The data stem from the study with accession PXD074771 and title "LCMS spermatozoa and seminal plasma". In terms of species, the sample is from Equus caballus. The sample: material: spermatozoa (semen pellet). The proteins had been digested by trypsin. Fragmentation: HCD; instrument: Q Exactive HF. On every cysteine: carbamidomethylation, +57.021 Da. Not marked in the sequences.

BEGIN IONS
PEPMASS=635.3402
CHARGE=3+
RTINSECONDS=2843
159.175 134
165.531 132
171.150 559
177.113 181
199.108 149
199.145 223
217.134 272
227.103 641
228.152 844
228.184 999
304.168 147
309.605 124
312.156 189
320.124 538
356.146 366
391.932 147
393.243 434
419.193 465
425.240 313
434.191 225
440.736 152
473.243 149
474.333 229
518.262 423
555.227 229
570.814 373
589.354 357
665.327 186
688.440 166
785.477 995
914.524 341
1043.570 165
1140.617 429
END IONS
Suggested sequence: VVDGFVFPEEPVDLLTK
ID confidence: secure
Runners-up: none close
Monoisotopic mass: 1902.9979 Da; Precursor mass error: +0.5 ppm; Matched intensity: 66%; Backbone bonds with an ion: 8 of 16; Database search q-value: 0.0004; Observed mass: 1902.999 Da; Order not shown by the fragments: D3-F5, V6-F7, P11-V12, L14-K17
Ions assigned:
mz,ion
171.150,a2
199.108,internal-PE-CO
199.145,b2
227.103,internal-PE
304.168,internal-GFV
312.156,internal-PVD
320.124,internal-DGF
356.146,internal-PEE
393.243,y7++
419.193,internal-VDGF
425.240,internal-PVDL
473.243,internal-VFPE
474.333,y4
518.262,b5
570.814,y10++
589.354,y5
785.477,y7
914.524,y8
1043.570,y9
1140.617,y10